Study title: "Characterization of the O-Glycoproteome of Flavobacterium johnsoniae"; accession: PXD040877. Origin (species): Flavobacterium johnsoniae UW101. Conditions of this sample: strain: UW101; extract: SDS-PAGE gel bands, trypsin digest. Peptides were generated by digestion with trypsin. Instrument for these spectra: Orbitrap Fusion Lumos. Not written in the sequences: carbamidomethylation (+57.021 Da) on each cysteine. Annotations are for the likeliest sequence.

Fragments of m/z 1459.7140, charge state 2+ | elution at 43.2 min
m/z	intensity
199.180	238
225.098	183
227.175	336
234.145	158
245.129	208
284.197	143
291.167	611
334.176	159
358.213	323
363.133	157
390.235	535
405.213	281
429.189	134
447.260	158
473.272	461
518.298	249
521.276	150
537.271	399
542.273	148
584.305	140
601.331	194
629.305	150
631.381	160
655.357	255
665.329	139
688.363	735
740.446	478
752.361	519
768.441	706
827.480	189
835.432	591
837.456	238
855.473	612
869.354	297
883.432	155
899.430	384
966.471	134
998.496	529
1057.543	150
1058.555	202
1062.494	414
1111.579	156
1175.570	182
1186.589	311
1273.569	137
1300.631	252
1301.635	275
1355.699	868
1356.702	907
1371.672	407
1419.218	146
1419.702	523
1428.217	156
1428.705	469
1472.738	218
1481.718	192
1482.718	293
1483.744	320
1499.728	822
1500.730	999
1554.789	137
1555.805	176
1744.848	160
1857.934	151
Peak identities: 234.145 -> y2 +SK | 291.167 -> y3 +G | 390.235 -> y4 +V | 537.271 -> y5 +M[Oxidation] | 665.329 -> y6 +Q | 752.361 -> y7 +S | 899.430 -> y8 +F | 1062.494 -> y9 +Y | 1175.570 -> y10 +L | 1419.702 -> y12 +PF | 227.175 -> b2 +II | 631.381 -> b6 | 768.441 -> b7 +H | 855.473 -> b8 +S | 1057.543 -> b9 +W[Oxidation] | 1186.589 -> b10 +E | 1300.631 -> b11 +N | 1371.672 -> b12 +A | 1499.728 -> b14 +GA | 473.272 -> y5-64 | 601.331 -> y6-64 | 688.363 -> y7-64 | 835.432 -> y8-64 | 998.496 -> y9-64 | 1111.579 -> y10-64 | 1355.699 -> y12-64 | 1554.789 -> y15-64 | 837.456 -> b8-18 | 1481.718 -> b14-18 | 199.180 -> a2 | 740.446 -> a7 | 827.480 -> a8 | 225.098 -> int(HS) | 245.129 -> int(PF) | 284.197 -> int(ILG) | 334.176 -> int(LGY) | 358.213 -> int(PFL) | 363.133 -> int(SQM[Oxidation]) | 405.213 -> int(LGYA) | 429.189 -> int(GYAH) | 447.260 -> int(ILGY) | 521.276 -> int(PFLY) | 1301.635 -> b11 M+1 | 1356.702 -> y12-64 M+1 | 1482.718 -> b14-18 M+1 | 1500.730 -> b14 M+1 | 1555.805 -> y15-64 M+1
Potential peptides:
1. IILGYAHSW[Oxidation]ENAGAPFLYFSQM[Oxidation]VGSK [0.90]
Modified residues: oxidation on W9 and oxidation on M22
Precursor mass error: +0.9 ppm
Cleavages seen: 18 of 25
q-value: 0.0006
Neutral mass: 2917.413 Da